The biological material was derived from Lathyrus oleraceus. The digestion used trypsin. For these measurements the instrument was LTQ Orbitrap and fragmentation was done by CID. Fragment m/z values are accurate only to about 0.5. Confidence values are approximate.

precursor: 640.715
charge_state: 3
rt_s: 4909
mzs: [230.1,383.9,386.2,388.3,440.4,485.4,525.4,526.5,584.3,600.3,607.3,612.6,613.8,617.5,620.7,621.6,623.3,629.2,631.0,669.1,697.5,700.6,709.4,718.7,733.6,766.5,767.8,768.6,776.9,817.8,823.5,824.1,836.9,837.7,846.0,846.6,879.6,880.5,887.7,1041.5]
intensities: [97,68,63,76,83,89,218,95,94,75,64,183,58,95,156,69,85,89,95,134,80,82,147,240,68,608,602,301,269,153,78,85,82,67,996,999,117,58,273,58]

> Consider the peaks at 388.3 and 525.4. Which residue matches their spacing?
Observed difference: 137.1. Matching residue: histidine (H). Residue mass: 137.1.

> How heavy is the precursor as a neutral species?
The neutral mass is 1919.123 Da, from (m/z − 1.00728) × 3.

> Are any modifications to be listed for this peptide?
No, none.

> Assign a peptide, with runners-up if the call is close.
TKGVVVLGDATLGAIHIQK, 0.99

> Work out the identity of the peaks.
230.1 b2, 386.2 b4, 388.3 y3, 440.4 y8^2+ or y13-18^3+, 485.4 b5, 525.4 y4, 584.3 b6 or y11^2+, 607.3 y18^3+, 612.6 y12^2+, 669.1 y13^2+, 697.5 b7, 709.4 y6 or y14-18^2+, 718.7 y14^2+, 766.5 y7, 767.8 y15^2+, 817.8 y16^2+, 823.5 b17^2+, 846.0 y17^2+, 879.6 y8, 880.5 y8 isotope, 887.7 b18^2+, 1041.5 b11

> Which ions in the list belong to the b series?
b2, b4, b5, b7, b11, b17 and b18.